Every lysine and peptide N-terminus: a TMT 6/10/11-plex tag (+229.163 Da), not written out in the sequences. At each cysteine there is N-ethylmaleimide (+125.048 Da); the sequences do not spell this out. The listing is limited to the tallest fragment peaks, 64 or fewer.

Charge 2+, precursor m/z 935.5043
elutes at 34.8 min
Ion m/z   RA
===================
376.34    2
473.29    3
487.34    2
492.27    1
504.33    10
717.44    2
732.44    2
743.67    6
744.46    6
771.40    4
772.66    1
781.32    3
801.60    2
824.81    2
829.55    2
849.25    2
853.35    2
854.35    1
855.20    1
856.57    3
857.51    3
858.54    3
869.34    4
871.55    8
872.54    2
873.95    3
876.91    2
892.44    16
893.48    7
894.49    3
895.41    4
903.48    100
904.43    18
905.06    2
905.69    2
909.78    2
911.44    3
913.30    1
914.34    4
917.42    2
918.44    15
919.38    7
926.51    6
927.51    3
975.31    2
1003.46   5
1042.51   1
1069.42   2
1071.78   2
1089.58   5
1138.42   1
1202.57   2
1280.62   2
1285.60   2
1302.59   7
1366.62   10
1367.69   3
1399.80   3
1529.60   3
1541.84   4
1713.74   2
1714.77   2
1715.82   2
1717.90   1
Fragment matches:
mz,ion
504.33,y2
732.44,y4
895.41,y5
1089.58,y7
781.32,b5
1366.62,b10
487.34,y2-NH3
926.51,prec-H2O²⁺
1367.69,b10 13C
First choice: SM(+15.99)GFIGHYLDQK
Reliability: strong
Mods: oxidation on M2 | Backbone bonds with an ion: 4 of 11 | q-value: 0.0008 | Measured neutral mass: 1868.994 Da | Residues whose order the peaks leave open: S1-I5, G6-H7, L9-D10, Q11-K12

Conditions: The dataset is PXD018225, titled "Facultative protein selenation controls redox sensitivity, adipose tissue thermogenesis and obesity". The sample material stems from Mus musculus. enzyme=trypsin. Instrument: LTQ Orbitrap Velos (fragmentation by CID). Expect fragment mass errors of up to 0.5 m/z.